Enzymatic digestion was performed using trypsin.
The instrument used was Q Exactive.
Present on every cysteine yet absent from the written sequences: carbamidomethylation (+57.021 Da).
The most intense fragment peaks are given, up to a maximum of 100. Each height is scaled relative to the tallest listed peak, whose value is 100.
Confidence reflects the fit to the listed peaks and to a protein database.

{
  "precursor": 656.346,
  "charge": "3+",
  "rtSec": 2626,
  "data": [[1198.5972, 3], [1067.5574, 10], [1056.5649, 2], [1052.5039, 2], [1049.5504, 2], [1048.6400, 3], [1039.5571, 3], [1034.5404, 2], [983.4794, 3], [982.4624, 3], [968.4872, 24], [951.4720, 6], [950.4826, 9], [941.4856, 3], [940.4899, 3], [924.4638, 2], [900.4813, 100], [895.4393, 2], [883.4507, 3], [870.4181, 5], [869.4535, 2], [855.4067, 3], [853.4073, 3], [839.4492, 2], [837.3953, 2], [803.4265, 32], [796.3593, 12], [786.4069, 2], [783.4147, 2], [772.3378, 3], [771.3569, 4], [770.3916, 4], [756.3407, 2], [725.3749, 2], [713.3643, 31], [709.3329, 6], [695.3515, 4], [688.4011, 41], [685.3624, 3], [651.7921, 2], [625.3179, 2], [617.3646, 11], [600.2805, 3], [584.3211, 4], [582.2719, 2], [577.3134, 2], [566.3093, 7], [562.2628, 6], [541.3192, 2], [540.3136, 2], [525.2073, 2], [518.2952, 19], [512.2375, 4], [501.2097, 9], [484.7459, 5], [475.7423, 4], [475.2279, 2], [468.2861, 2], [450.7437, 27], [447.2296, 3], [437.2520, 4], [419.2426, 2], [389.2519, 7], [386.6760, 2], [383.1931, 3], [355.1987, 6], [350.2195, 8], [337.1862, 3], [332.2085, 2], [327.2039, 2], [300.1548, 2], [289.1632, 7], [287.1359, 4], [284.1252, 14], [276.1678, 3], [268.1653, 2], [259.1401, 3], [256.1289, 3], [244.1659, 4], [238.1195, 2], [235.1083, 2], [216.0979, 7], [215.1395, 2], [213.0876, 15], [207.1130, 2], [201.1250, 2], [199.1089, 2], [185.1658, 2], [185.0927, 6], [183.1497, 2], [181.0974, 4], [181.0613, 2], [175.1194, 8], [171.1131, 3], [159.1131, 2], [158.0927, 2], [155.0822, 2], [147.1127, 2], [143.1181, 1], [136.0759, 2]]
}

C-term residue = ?
It is arginine (R).

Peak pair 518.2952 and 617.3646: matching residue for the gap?
Delta = 99.0694; match: valine (V) (residue mass 99.0684).

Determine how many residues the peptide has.
It has 18 residues.

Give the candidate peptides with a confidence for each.
* LVHSFEPTGVPDAVEITR | 99%

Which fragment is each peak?
143.1181,internal-AV-CO
158.0927,y1-NH3
171.1131,internal-AV
175.1194,y1
181.0974,internal-PT-H2O
185.0927,internal-PD-CO
185.1658,a2
199.1089,internal-PT
207.1130,internal-SF-CO
213.0876,internal-PD
215.1395,internal-IT
235.1083,internal-SF
238.1195,internal-PTG-H2O
256.1289,internal-PTG
259.1401,y2-NH3
276.1678,y2
284.1252,internal-PDA
300.1548,internal-AVE
332.2085,b3-H2O
350.2195,b3
355.1987,internal-PTGV
383.1931,internal-VPDA
389.2519,y3
419.2426,b4-H2O
437.2520,b4
447.2296,b8-H2O++
450.7437,y8++
475.7423,b9-H2O++
484.7459,b9++
501.2097,internal-HSFE
512.2375,internal-PDAVE
518.2952,y4
566.3093,b5-H2O
584.3211,b5
617.3646,y5
625.3179,internal-PDAVEI
688.4011,y6
695.3515,b6-H2O
713.3643,b6
725.3749,b14++
786.4069,y7-NH3
803.4265,y7
883.4507,y8-NH3
900.4813,y8
940.4899,a9
941.4856,a9 M+1
950.4826,b9-H2O
968.4872,b9
1039.5571,a10
1049.5504,b10-H2O
1056.5649,y10
1067.5574,b10

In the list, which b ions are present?
b3, b4, b5, b6, b9, b10 and b14.

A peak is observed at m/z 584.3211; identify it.
m/z 584.3211 is labelled b5, which refers to the first 5 residues (LVHSF), charge 1+.

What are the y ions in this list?
y1, y2, y3, y4, y5, y6, y7, y8 and y10.